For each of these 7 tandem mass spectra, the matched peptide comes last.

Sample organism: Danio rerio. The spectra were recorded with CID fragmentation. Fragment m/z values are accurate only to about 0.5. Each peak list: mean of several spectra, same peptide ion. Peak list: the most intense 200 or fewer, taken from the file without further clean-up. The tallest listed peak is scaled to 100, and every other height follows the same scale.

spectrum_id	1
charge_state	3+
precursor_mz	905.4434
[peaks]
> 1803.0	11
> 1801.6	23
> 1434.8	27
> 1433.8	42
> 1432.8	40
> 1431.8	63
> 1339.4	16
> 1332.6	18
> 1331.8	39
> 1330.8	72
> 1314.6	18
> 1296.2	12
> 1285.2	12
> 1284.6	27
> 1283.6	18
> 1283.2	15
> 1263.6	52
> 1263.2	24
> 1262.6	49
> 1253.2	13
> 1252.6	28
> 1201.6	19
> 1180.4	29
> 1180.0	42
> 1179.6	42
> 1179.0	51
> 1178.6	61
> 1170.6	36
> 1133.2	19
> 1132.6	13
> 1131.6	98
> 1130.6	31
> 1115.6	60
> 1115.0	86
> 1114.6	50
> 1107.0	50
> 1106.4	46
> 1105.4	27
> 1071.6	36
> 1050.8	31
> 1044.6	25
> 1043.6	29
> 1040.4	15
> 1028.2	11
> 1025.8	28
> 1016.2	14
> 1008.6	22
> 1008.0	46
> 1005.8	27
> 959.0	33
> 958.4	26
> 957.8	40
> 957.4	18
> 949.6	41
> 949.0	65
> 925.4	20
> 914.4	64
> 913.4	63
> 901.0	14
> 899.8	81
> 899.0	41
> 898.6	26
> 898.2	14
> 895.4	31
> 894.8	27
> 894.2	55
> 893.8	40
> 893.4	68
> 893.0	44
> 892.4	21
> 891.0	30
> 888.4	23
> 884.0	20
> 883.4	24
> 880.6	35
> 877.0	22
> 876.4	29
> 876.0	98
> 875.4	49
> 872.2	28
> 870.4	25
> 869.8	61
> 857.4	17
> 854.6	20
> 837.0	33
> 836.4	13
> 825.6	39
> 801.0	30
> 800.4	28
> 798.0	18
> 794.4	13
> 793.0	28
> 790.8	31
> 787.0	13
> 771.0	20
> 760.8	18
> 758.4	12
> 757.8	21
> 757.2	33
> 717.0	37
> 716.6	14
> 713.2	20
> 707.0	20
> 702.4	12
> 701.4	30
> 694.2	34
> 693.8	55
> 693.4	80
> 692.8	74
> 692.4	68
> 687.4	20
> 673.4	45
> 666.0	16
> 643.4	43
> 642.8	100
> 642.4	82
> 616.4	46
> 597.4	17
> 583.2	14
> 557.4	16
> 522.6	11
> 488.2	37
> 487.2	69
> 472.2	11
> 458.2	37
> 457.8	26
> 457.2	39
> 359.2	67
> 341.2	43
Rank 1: LLQFAQVGDASAETPGSEPEAEKPATA - 99%
Assignments: 642.8 = y13++; 1115.0 = b22++; 899.8 = parent-H2O+++; 692.8 = y14++; 1330.8 = b13+; 487.2 = y5+; 359.2 = y4+; 1431.8 = b14+; 913.4 = y9+; 1178.6 = b23++; 1107.0 = y23++; 1262.6 = b25++; 616.4 = y6+; 957.8 = y20++; 1432.8 = b14+ isotope; 1331.8 = b13+ isotope; 1071.6 = y22++; 757.2 = y15++; 1130.6 = b11+; 701.4 = b6+; 1043.6 = b10+; 793.0 = y16++; 800.4 = b7+; 872.2 = y18++; 892.4 = b18-H2O++; 687.4 = y7+; 1201.6 = b12+; 1283.6 = y13+; 857.4 = b8+; 666.0 = b13++; 716.6 = b14++; 836.4 = y17++; 702.4 = b6+ isotope

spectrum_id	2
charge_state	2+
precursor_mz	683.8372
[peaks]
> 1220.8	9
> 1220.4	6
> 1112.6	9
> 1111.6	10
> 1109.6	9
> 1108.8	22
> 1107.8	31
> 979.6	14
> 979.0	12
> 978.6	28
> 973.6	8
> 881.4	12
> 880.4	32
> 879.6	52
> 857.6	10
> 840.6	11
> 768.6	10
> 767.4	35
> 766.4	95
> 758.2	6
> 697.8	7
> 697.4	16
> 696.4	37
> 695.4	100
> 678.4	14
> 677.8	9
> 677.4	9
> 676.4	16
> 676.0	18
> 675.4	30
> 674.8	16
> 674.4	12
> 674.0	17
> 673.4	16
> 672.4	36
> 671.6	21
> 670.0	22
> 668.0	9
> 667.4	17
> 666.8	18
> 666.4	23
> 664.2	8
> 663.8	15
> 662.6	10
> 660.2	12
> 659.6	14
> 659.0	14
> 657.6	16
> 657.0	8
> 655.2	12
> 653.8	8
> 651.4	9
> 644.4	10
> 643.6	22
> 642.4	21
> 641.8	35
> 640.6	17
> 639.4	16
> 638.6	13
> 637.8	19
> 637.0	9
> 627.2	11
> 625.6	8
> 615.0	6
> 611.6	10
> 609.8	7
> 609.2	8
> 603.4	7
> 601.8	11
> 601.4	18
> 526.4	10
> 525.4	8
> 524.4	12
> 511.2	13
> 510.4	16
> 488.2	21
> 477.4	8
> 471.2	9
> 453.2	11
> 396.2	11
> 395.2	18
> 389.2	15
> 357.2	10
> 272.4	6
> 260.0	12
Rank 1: MQEVLAGQDFTK - 99%
Assignments: 695.4 = y6+; 766.4 = y7+; 879.6 = y8+; 696.4 = y6+ isotope; 672.4 = b6+; 767.4 = y7+ isotope; 880.4 = y8+ isotope; 1107.8 = y10+; 978.6 = y9+; 1108.8 = y10+ isotope; 488.2 = b4+; 395.2 = y3+; 601.4 = b5+; 510.4 = y4+; 673.4 = b6+ isotope; 389.2 = b3+; 678.4 = y6-NH3+; 857.6 = b8+; 471.2 = b4-NH3+

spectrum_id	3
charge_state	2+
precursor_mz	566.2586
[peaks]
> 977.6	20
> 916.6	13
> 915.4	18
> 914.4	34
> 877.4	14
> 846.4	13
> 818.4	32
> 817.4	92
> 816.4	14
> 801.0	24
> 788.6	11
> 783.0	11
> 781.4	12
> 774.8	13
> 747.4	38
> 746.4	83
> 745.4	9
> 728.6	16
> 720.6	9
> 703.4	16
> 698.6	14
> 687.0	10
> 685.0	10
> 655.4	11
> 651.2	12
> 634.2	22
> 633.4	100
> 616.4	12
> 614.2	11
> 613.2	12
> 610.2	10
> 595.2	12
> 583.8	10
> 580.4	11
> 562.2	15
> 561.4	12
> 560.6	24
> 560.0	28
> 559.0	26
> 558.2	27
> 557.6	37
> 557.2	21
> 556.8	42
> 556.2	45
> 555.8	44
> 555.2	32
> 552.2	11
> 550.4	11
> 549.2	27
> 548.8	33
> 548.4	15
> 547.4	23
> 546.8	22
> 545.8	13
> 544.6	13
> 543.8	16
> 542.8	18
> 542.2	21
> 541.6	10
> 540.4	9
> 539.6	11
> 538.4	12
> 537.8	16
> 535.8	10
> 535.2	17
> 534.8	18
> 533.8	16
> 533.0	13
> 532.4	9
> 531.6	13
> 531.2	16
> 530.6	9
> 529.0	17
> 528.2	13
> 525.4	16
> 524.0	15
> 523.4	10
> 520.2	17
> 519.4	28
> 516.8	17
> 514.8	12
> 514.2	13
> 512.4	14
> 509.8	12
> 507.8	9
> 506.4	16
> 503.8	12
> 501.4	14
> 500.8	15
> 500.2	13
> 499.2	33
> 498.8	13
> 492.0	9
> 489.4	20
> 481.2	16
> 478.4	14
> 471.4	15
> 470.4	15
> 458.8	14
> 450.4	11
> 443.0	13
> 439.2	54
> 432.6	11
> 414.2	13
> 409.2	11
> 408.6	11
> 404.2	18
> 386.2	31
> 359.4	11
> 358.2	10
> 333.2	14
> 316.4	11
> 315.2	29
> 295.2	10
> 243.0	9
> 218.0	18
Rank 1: GPC[+57.0215]AINDADAK - 99%
Assignments: 633.4 = y6+; 817.4 = y8+; 746.4 = y7+; 747.4 = y7+ isotope; 914.4 = b9+; 499.2 = b5+; 818.4 = y8+ isotope; 386.2 = b4+; 315.2 = b3+ or y3-H2O+; 915.4 = b9+ isotope; 404.2 = y4+; 333.2 = y3+; 500.2 = b5+ isotope; 781.4 = b8-H2O+; 358.2 = a4+

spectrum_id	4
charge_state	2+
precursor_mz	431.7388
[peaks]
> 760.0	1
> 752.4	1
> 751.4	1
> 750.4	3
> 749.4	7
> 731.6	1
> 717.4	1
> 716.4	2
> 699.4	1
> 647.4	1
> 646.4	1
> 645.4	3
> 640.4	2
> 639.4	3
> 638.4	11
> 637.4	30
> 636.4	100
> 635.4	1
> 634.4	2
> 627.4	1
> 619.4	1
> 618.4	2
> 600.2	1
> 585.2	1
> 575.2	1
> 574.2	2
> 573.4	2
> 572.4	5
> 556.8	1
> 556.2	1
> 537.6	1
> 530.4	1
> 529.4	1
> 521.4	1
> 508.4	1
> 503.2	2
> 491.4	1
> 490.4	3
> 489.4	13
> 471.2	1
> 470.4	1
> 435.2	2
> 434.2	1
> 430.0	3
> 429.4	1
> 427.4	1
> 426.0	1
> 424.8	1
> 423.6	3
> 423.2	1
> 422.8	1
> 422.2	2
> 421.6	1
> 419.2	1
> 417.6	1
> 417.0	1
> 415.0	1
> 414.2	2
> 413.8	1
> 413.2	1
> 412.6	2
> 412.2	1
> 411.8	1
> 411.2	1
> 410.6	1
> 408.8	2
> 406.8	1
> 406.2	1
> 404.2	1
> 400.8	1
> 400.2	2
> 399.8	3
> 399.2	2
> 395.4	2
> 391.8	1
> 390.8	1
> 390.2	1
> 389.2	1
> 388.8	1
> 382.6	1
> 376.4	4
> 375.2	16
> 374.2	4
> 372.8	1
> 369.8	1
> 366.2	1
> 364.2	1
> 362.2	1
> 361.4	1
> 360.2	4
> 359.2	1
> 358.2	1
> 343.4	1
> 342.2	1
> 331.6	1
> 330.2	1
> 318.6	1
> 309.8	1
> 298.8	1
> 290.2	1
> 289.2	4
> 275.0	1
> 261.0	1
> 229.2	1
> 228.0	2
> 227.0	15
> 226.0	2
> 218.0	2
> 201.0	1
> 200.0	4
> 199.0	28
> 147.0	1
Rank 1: IIM[+15.9949]EAAAK - 99%
Assignments: 636.4 = y6+; 637.4 = y6+ isotope; 375.2 = y7++; 227.0 = b2+; 489.4 = y5+; 749.4 = y7+; 374.2 = b3+; 360.2 = y4+; 289.2 = y3+; 750.4 = y7+ isotope; 490.4 = y5+ isotope; 645.4 = b6+; 646.4 = b6+ isotope; 361.4 = y4+ isotope

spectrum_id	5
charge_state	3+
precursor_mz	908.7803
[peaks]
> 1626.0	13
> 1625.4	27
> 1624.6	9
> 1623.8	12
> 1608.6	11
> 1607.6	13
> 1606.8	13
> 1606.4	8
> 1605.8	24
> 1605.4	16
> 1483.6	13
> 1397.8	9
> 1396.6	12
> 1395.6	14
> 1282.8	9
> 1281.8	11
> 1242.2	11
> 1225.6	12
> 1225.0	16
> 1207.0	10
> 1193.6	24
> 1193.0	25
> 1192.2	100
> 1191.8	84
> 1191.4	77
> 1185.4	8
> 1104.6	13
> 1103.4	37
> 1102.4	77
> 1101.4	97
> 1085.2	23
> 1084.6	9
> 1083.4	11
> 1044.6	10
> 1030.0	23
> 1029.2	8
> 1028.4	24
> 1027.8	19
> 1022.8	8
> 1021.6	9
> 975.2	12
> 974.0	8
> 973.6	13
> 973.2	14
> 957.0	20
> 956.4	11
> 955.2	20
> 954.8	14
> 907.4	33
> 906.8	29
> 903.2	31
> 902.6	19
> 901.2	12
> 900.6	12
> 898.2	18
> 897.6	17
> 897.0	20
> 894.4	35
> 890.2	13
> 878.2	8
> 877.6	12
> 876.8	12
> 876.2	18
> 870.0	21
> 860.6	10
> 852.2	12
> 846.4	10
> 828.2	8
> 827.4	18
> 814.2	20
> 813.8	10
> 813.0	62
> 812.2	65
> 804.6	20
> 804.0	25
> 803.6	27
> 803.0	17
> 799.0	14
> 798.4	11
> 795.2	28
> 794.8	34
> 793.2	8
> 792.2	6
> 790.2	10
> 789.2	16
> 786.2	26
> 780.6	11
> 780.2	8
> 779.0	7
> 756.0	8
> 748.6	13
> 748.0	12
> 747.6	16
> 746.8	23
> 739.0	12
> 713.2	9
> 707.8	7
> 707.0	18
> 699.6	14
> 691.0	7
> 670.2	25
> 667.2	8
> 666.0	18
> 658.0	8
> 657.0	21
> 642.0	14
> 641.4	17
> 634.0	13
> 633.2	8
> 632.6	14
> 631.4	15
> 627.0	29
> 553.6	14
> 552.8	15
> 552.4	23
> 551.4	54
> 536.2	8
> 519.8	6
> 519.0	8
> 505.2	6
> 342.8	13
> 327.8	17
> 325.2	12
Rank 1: ENVPDDFRPATGNPLPPQIFNEEK - 99%
Assignments: 1101.4 = y9+; 1191.8 = y21++; 1102.4 = y9+ isotope; 812.2 = b15++; 551.4 = y9++; 794.8 = y21+++; 670.2 = b6+; 1030.0 = b19++; 1225.0 = b22++; 954.8 = y17++; 1623.8 = b15+; 519.0 = y4+; 756.0 = b14++; 792.2 = y14++

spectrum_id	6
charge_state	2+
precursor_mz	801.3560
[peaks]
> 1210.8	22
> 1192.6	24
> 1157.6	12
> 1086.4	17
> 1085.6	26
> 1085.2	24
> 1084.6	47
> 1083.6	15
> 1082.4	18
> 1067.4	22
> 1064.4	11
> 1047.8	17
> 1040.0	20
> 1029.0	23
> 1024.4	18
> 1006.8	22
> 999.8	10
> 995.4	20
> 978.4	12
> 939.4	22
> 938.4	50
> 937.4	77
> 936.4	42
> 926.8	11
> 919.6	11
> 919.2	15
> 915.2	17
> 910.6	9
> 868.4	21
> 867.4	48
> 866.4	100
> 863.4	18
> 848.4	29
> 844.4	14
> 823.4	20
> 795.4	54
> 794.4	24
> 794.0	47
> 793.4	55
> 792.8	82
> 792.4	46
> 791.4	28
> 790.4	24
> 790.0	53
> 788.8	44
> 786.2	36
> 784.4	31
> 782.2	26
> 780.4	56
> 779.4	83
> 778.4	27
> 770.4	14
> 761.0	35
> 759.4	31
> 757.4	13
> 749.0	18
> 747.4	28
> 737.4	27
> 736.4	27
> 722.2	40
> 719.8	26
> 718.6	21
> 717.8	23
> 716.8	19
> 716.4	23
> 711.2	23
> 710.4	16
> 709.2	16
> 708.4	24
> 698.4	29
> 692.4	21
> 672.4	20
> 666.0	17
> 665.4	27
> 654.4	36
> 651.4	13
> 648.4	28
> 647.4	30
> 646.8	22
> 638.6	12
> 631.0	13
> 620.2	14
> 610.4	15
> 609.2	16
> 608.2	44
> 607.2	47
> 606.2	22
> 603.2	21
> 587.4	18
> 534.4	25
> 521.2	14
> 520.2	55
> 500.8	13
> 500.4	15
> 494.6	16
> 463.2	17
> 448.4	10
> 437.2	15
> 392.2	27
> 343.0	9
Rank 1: GISM[+15.9949]LFASGDSGAGC[+57.0215]R - 99%
Assignments: 866.4 = y9+; 779.4 = y8+; 792.8 = parent-H2O++; 937.4 = y10+; 520.2 = y5+; 938.4 = y10+ isotope; 867.4 = y9+ isotope; 1084.6 = y11+; 607.2 = y6+; 722.2 = y7+; 647.4 = b6-H2O+; 665.4 = b6+; 736.4 = b7+; 392.2 = y3+; 1192.6 = b13-H2O+; 708.4 = a7+; 823.4 = b8+; 995.4 = b10+; 1082.4 = b11+; 463.2 = y4+; 500.4 = b5-H2O+; 1083.6 = b11+ isotope; 521.2 = y5+ isotope; 1064.4 = b11-H2O+

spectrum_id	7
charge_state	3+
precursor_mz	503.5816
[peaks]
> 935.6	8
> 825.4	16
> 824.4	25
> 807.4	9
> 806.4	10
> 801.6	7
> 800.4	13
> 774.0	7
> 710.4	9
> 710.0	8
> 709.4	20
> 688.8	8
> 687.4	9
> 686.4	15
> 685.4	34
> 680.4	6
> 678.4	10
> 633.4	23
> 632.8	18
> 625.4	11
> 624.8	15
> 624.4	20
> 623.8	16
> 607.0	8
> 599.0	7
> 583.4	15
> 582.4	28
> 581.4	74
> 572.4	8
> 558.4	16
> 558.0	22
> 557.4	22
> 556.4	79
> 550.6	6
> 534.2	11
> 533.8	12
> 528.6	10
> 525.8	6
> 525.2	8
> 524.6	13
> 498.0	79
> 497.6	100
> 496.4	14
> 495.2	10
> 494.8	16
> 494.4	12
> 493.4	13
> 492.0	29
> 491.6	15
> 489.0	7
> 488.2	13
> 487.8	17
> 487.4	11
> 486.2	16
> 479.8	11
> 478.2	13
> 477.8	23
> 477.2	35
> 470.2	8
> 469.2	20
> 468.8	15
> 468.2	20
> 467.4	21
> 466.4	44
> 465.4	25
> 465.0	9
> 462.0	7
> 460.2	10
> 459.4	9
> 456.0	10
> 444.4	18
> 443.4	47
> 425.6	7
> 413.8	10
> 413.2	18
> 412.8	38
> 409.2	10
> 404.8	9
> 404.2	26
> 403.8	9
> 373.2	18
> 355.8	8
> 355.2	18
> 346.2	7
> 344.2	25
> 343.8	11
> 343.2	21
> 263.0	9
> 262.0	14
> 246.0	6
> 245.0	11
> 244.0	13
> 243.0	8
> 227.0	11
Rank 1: MIVVIEDQDGFDK - 99%
Assignments: 497.6 = parent-H2O+++; 556.4 = b5+; 581.4 = y5+; 443.4 = b4+; 466.4 = y4+; 412.8 = y7++; 477.2 = y8++; 685.4 = b6+; 582.4 = y5+ isotope; 824.4 = y7+; 344.2 = b3+; 557.4 = b5+ isotope; 709.4 = y6+; 444.4 = b4+ isotope; 632.8 = y11++; 355.2 = y6++; 825.4 = y7+ isotope; 686.4 = b6+ isotope; 800.4 = b7+; 533.8 = y9++; 409.2 = y3+; 465.0 = b8++; 346.2 = y6-H2O++; 801.6 = b7+ isotope; 680.4 = y12-H2O++